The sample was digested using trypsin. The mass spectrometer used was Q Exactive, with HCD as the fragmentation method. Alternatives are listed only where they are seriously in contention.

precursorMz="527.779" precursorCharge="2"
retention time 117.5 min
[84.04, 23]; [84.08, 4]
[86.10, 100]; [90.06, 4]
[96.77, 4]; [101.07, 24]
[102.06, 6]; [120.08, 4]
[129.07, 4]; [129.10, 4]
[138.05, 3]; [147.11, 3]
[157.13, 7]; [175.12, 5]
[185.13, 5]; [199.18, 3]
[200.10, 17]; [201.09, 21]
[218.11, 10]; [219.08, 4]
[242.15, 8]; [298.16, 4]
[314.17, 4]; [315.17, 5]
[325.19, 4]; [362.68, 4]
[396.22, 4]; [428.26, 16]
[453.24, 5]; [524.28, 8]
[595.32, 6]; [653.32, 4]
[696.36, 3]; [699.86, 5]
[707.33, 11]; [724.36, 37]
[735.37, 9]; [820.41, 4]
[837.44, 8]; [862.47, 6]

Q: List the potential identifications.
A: APLNQAEIQA
Assignment confidence: high
Other possibilities: none close

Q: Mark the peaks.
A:
imm(L/I): 86.10
b7: 724.36
imm(Q): 101.07
imm(E-18): 84.04
y2-17: 201.09
y2-18: 200.10
b7-17: 707.33
y2: 218.11
b8: 837.44
internal IQ: 242.15
b5: 524.28
imm(E): 102.06
b6: 595.32
internal PLNQ: 453.24
y1: 90.06
internal PLNQAE: 653.32
b4: 396.22
internal PLN: 325.19
y3-17: 314.17
a7: 696.36

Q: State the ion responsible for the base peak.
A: m/z 86.10 is due to imm(L/I), that is, the immonium ion of leucine or isoleucine.

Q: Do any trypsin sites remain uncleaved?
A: Zero.